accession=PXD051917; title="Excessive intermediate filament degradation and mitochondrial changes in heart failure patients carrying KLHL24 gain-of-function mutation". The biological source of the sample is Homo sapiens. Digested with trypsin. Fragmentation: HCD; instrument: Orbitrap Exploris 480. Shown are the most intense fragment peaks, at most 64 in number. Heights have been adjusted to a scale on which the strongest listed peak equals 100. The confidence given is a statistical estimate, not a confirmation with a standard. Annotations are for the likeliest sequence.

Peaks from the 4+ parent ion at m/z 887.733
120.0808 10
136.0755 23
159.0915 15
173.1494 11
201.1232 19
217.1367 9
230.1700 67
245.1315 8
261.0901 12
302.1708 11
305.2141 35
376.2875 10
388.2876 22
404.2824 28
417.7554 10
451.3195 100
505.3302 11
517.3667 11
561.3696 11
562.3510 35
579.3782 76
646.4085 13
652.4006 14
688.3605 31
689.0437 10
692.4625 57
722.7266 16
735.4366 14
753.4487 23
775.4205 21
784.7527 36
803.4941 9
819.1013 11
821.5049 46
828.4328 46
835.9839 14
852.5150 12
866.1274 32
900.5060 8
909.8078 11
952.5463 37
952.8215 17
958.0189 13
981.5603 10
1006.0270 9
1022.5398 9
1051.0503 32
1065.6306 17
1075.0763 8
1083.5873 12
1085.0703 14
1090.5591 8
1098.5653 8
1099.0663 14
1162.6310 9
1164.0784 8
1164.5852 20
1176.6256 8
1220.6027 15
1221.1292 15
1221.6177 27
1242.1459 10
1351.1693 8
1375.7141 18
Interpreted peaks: 159.0915 = immonium W, 217.1367 = int(ML-CO), 245.1315 = int(ML), 261.0901 = int(ME), 305.2141 = tag ion, 376.2875 = a1, 404.2824 = b1, 451.3195 = y1, 517.3667 = b2, 561.3696 = y2-H2O, 562.3510 = y2-NH3, 579.3782 = y2, 646.4085 = b3, 688.3605 = b9^2, 689.0437 = b12^3, 692.4625 = y3, 722.7266 = b13^3, 784.7527 = b14^3, 803.4941 = y4-H2O, 821.5049 = y4, 828.4328 = b15^3, 866.1274 = b16^3, 909.8078 = b17^3, 952.5463 = y5, 952.8215 = b18^3, 1065.6306 = y6, 1075.0763 = b13-NH3^2, 1083.5873 = b13^2, 1176.6256 = b14^2, 1242.1459 = b15^2, 1375.7141 = b9
Interpretation: [TMTpro]-VIETNRENDK[TMTpro]QETWMLMELQK[TMTpro] - 99%
Modifications: a TMTpro tag on the N-terminus, a TMTpro tag on K10 and a TMTpro tag on K21
Chemical formula: C136[13C]21H258N34[15N]6O47S2
Theoretical neutral mass: 3546.8996 Da
Backbone bonds with an ion: 13 of 20
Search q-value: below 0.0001
Stretches of unproven order: T4-D9, K10-E12